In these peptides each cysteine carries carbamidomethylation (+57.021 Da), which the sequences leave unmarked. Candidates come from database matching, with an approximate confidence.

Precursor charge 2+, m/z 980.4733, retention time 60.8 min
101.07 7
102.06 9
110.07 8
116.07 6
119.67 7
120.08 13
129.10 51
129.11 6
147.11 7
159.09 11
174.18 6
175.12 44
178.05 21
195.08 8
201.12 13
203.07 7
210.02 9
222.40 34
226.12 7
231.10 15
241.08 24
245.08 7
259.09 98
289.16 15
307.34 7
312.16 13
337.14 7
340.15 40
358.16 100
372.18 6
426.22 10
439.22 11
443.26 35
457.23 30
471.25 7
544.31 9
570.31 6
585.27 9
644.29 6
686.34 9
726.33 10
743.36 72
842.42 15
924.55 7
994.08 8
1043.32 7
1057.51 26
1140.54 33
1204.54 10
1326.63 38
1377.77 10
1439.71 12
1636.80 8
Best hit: EEVVLWM[+15.9949]NTVGPYHNR
Chance of being right: 99%
Modifications: oxidation on M7; Formula: C87H130N24O26S; Monoisotopic mass: 1958.9309 Da; Error: +0.6 ppm; Bond coverage: 12 of 15; Protein match: Transmembrane 9 superfamily member 3 (TM9SF3, Q9HD45); Organism: Homo sapiens; Stretches of unproven order: N8-T9, P12-Y13
Assigned peaks:
101.07 7 n/a
102.06 9 a1
110.07 8 imm(H)
116.07 6 n/a
119.67 7 n/a
120.08 13 n/a
129.10 51 n/a
129.11 6 imm(R)
147.11 7 n/a
159.09 11 imm(W)
174.18 6 n/a
175.12 44 y1
178.05 21 n/a
195.08 8 n/a
201.12 13 internal-TV
203.07 7 n/a
210.02 9 n/a
222.40 34 n/a
226.12 7 n/a
231.10 15 a2
241.08 24 b2-H2O
245.08 7 n/a
259.09 98 b2
289.16 15 y2
307.34 7 n/a
312.16 13 n/a
337.14 7 n/a
340.15 40 b3-H2O
358.16 100 b3
372.18 6 n/a
426.22 10 y3
439.22 11 b4-H2O
443.26 35 n/a
457.23 30 b4
471.25 7 n/a
544.31 9 n/a
570.31 6 b5
585.27 9 n/a
644.29 6 n/a
686.34 9 y5
726.33 10 y6-NH3
743.36 72 y6
842.42 15 y7
924.55 7 n/a
994.08 8 n/a
1043.32 7 n/a
1057.51 26 y9
1140.54 33 n/a
1204.54 10 y10
1326.63 38 y11-CH4SO
1377.77 10 n/a
1439.71 12 y12-CH4SO
1636.80 8 n/a

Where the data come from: Organism(s): Homo sapiens. Sample conditions: material: colon tissue; method: LC-MS/MS, Q Exactive HF. Cleaved with trypsin. Fragmentation by HCD.